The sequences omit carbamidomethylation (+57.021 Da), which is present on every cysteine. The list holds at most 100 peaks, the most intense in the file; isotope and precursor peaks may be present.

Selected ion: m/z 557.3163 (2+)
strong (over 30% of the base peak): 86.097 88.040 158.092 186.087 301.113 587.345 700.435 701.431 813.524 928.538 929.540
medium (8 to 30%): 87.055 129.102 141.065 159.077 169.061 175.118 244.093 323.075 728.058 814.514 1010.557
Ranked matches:
  NADILAELVR | 99%
Modifications: none
Chemical formula: C48H84N14O16
Theoretical neutral mass: 1112.6190 Da
Error: -0.8 ppm
Bonds covered: 5 of 9
Source protein: Coenzyme A biosynthesis bifunctional protein CoaBC (coaBC, A0A9R0U847)
Position in protein: 298-307
Protein's organism: Amycolatopsis mediterranei
Precursor neutral mass: 1112.618 Da
Residues the ladder does not order: N1-A2, A6-V9
Assigned peaks:
* 86.097 = immonium L/I
* 87.055 = a1
* 88.040 = immonium D
* 158.092 = a2
* 169.061 = b2-NH3
* 175.118 = y1
* 186.087 = b2
* 301.113 = b3
* 587.345 = y5
* 700.435 = y6
* 813.524 = y7
* 928.538 = y8
* 929.540 = y8 13C

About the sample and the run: The analysed material came from Amycolatopsis mediterranei S699. Sample details: material: cells. Proteins were cut into peptides with trypsin. The measurements were made on Q Exactive.